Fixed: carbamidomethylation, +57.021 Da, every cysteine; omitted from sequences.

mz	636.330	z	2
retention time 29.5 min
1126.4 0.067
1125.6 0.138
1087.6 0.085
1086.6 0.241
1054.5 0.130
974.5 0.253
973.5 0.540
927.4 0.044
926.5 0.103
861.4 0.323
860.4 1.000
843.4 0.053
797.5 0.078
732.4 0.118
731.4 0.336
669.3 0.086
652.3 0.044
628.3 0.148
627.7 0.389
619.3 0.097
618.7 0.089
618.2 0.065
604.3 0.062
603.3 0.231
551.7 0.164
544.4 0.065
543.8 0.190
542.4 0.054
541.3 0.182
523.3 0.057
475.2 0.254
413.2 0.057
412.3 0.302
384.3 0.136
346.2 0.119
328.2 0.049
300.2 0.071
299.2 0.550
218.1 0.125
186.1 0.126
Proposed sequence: GQLIEQQEQAK
Confidence: 99%
Modified residues: none | Theoretical neutral mass: 1270.6517 Da | Matched intensity: 90% | Source protein: GrpE protein homolog (AB1Y20_021908, A0AB34JGC2) | Order not shown by the fragments: G1-Q2
Assignments:
1126.4 0.067 <b10+ iso1>
1125.6 0.138 <b10+>
1087.6 0.085 <y9+ iso1>
1086.6 0.241 <y9+>
1054.5 0.130 <b9+>
974.5 0.253 <y8+ iso1>
973.5 0.540 <y8+>
927.4 0.044 <b8+ iso1>
926.5 0.103 <b8+>
861.4 0.323 <y7+ iso1>
860.4 1.000 <y7+>
843.4 0.053 <y7-NH3+>
797.5 0.078 <b7+>
732.4 0.118 <y6+ iso1>
731.4 0.336 <y6+>
669.3 0.086 <b6+>
652.3 0.044 <b6-NH3+>
628.3 0.148 <n/a>
627.7 0.389 <precursor-H2O++>
619.3 0.097 <n/a>
618.7 0.089 <n/a>
618.2 0.065 <n/a>
604.3 0.062 <y5+ iso1>
603.3 0.231 <y5+>
551.7 0.164 <n/a>
544.4 0.065 <n/a>
543.8 0.190 <y9++>
542.4 0.054 <b5+ iso1>
541.3 0.182 <b5+>
523.3 0.057 <b5-H2O+>
475.2 0.254 <y4+>
413.2 0.057 <b4+ iso1>
412.3 0.302 <b4+>
384.3 0.136 <a4+>
346.2 0.119 <y3+>
328.2 0.049 <y3-H2O+>
300.2 0.071 <n/a>
299.2 0.550 <b3+>
218.1 0.125 <y2+>
186.1 0.126 <b2+>

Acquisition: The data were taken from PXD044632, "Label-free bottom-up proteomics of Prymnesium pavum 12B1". Organism: Prymnesium parvum. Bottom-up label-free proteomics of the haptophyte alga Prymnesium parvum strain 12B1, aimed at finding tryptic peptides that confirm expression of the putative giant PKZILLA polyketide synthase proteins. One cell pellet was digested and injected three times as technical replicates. Sample details: strain: 12B1; material: lyophilized cell pellet; extract: tryptic peptides (urea/SDS lysate). The digestion used trypsin. Instrument: Orbitrap Fusion; fragmentation: CID. Fragment tolerance: 0.5 m/z.